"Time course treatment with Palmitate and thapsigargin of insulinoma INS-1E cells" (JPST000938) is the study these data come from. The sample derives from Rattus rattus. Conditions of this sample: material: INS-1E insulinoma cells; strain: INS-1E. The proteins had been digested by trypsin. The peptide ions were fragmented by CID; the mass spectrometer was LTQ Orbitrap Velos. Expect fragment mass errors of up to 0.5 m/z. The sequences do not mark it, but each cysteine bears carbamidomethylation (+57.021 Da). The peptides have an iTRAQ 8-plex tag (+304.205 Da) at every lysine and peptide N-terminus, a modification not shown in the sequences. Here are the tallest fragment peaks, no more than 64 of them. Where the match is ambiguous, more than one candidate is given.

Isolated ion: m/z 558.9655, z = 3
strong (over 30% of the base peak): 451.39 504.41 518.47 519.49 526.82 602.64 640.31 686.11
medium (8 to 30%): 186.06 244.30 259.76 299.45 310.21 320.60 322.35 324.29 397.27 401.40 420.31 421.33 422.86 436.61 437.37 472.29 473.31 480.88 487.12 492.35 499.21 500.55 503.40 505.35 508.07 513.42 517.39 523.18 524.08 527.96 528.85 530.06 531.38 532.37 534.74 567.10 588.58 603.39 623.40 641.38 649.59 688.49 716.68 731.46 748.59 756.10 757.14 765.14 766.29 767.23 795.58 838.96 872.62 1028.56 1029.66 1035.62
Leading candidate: GREPGAYPALDS[Dehydrated]R, leaning, 80%; or GREPGAYPALD[Dehydrated]SR, doubtful, 10%
Same sequence; the site is what is uncertain.
Matched peaks, taking the likeliest candidate: y(6) (640.31); b(2) or b(7)^2 (518.47); b(9)^2 (602.64); y(6) isotope (641.38); y(4) (472.29); b(6) (872.62); b(8)^2 (567.10); b(7) (1035.62); b(5)^2 (401.40); b(3)^2 (324.29); b(2)^2 (259.76); y(10) (1028.56); b(11)^2 (716.68); y(2) (244.30); y(10) isotope (1029.66)